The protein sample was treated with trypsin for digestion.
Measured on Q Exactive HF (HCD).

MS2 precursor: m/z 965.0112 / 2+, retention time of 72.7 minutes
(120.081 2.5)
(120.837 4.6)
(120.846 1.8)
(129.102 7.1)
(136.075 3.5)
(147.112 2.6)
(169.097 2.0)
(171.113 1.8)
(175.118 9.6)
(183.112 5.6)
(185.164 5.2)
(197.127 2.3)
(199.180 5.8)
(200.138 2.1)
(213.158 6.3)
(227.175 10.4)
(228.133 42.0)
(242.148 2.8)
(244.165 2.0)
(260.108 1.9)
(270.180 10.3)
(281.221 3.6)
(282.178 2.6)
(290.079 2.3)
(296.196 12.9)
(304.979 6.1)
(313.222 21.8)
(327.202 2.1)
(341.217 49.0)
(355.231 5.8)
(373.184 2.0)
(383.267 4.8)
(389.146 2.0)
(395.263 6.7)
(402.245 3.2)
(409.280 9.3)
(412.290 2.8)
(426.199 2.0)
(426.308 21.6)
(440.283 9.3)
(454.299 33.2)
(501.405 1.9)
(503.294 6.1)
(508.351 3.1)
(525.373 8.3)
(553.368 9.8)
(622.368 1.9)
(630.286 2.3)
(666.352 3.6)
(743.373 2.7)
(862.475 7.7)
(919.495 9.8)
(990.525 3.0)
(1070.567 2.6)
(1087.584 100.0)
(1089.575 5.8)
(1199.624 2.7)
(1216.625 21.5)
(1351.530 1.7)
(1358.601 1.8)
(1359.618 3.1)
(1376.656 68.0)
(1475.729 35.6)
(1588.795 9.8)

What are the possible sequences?
AGVLLVC[Carbamidomethyl]EPAGPVYTGGLR
Certainty: 0.99

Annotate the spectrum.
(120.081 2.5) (?)
(120.837 4.6) (?)
(120.846 1.8) (?)
(129.102 7.1) (?)
(136.075 3.5) (imm. Y)
(147.112 2.6) (?)
(169.097 2.0) (int. PA)
(171.113 1.8) (int. GL)
(175.118 9.6) (y(1))
(183.112 5.6) (?)
(185.164 5.2) (int. VL-CO)
(197.127 2.3) (int. PV)
(199.180 5.8) (int. LL-CO)
(200.138 2.1) (a(3))
(213.158 6.3) (int. VL)
(227.175 10.4) (int. LL)
(228.133 42.0) (b(3))
(242.148 2.8) (?)
(244.165 2.0) (?)
(260.108 1.9) (int. VC[Carbamidomethyl])
(270.180 10.3) (int. GVL)
(281.221 3.6) (?)
(282.178 2.6) (?)
(290.079 2.3) (int. C[Carbamidomethyl]E)
(296.196 12.9) (?)
(304.979 6.1) (?)
(313.222 21.8) (a(4))
(327.202 2.1) (?)
(341.217 49.0) (b(4))
(355.231 5.8) (?)
(373.184 2.0) (?)
(383.267 4.8) (?)
(389.146 2.0) (int. VC[Carbamidomethyl]E)
(395.263 6.7) (?)
(402.245 3.2) (y(4))
(409.280 9.3) (?)
(412.290 2.8) (?)
(426.199 2.0) (?)
(426.308 21.6) (a(5))
(440.283 9.3) (?)
(454.299 33.2) (b(5))
(501.405 1.9) (?)
(503.294 6.1) (y(5))
(508.351 3.1) (?)
(525.373 8.3) (a(6))
(553.368 9.8) (b(6))
(622.368 1.9) (?)
(630.286 2.3) (?)
(666.352 3.6) (y(6))
(743.373 2.7) (?)
(862.475 7.7) (y(8))
(919.495 9.8) (y(9))
(990.525 3.0) (y(10))
(1070.567 2.6) (y(11)-NH3)
(1087.584 100.0) (y(11))
(1089.575 5.8) (?)
(1199.624 2.7) (?)
(1216.625 21.5) (y(12))
(1351.530 1.7) (?)
(1358.601 1.8) (?)
(1359.618 3.1) (y(13)-NH3)
(1376.656 68.0) (y(13))
(1475.729 35.6) (y(14))
(1588.795 9.8) (y(15))